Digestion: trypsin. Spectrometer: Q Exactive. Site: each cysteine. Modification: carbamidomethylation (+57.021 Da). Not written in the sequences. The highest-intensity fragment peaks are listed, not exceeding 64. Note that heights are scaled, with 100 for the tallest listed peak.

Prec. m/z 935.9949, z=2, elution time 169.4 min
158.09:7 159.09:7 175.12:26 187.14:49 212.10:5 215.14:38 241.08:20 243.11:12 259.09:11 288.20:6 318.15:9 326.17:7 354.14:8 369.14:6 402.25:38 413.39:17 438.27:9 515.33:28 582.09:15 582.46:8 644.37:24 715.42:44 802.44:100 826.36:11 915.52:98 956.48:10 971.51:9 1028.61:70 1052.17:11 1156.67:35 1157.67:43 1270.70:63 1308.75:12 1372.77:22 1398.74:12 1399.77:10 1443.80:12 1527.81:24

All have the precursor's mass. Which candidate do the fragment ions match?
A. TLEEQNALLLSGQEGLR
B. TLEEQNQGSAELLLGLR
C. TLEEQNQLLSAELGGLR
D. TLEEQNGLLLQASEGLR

Which one? C, TLEEQNQLLSAELGGLR. Matched fragment ions of the b and y series: 6 for A, 7 for B, 13 for C and 6 for D.

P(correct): 99%
What each peak is:
y1 +R 175.12
y2 +L 288.20
y4 +GG 402.25
y5 +L 515.33
y6 +E 644.37
y7 +A 715.42
y8 +S 802.44
y9 +L 915.52
y10 +L 1028.61
y11 +Q 1156.67
y12 +N 1270.70
y14 +EQ 1527.81
b2 +TL 215.14
y1-NH3 158.09
b3-H2O 326.17
b7-NH3 826.36
a2 187.14
internal-EE-H2O 241.08
internal-QN 243.11
internal-EE 259.09
y11 13C 1157.67